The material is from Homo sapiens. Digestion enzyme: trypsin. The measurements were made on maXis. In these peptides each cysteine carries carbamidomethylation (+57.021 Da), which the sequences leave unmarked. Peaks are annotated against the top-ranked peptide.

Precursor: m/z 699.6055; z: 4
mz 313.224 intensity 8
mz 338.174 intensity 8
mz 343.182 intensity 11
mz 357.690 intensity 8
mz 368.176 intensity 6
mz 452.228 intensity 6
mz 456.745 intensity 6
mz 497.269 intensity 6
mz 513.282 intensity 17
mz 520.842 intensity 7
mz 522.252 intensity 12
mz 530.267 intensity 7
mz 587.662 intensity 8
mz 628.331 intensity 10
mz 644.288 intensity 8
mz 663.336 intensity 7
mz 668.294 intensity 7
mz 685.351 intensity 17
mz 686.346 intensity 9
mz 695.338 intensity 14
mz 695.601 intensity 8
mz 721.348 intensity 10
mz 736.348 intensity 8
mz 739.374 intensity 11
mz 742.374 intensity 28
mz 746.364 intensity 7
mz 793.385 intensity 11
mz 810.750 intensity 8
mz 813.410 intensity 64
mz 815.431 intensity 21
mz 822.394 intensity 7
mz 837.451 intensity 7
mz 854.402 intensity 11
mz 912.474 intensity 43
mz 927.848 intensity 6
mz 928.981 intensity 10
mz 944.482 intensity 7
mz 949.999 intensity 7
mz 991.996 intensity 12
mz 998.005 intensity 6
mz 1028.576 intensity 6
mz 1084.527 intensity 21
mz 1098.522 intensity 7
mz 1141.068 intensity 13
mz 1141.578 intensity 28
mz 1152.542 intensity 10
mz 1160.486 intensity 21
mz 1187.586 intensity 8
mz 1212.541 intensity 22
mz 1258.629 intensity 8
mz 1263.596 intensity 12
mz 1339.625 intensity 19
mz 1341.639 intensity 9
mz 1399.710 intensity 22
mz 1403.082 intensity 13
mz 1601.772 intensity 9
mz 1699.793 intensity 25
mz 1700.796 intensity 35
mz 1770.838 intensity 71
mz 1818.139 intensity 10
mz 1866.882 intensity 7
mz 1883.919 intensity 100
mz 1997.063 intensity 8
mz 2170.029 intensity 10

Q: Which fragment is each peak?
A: {"y6": 854.402, "y9 +DKD": 1212.541, "y11 2+ +MK": 736.348, "y13 +DI": 1699.793, "y14 +A": 1770.838, "y15 +L": 1883.919, "y16 2+ +V": 991.996, "y19 2+ +GGA": 1084.527, "y20 2+ +L": 1141.068, "b3 +HMV": 368.176, "b5 +FL": 628.331, "b6 +G": 685.351, "b6 2+": 343.182, "b7 +G": 742.374, "b8 +A": 813.410, "b9 +V": 912.474, "b9 2+": 456.745, "b10 2+ +L": 513.282, "y15-NH3": 1866.882, "precursor-NH3 4+": 695.338, "y20 2+ M+1": 1141.578, "y13 M+1": 1700.796}

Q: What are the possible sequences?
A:
- HMVFLGGAVLADIMKDKDNFWMTR, 90%

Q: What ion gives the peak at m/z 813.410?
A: Identity of m/z 813.410: b8 - the first 8 residues (HMVFLGGA), charge 1+.

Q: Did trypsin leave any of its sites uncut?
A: Number missed: 2, directly after K15 and K17.

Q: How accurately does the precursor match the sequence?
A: That is an error of +6.1 ppm, since the calculated m/z is 699.6012.